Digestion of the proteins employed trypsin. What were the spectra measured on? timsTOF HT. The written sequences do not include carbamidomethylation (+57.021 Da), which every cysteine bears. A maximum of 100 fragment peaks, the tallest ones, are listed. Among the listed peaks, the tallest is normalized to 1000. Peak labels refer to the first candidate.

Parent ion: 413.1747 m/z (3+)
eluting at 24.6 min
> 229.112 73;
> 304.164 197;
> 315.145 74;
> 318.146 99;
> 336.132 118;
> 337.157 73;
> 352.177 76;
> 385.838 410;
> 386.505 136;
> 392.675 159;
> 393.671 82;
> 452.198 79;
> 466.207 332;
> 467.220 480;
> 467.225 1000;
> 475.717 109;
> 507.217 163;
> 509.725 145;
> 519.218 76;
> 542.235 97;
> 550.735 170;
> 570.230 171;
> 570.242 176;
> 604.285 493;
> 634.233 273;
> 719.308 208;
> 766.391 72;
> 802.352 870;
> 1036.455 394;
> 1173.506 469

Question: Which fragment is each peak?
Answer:
304.164: y2
467.225: y3
507.217: y7++
550.735: y8++
570.230: b5-CH4SO
604.285: y4
634.233: b5
719.308: y5
802.352: y6-CH4SO
1036.455: y8-CH4SO

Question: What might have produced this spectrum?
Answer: HSFM[+15.9949]DHYER - 99%

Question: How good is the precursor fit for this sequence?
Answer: Error in ppm: +3.3 (calculated m/z 413.1733).

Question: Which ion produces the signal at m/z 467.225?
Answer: m/z 467.225 is y3: the last 3 residues (YER), charge 1+.

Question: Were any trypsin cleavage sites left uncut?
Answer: No missed sites.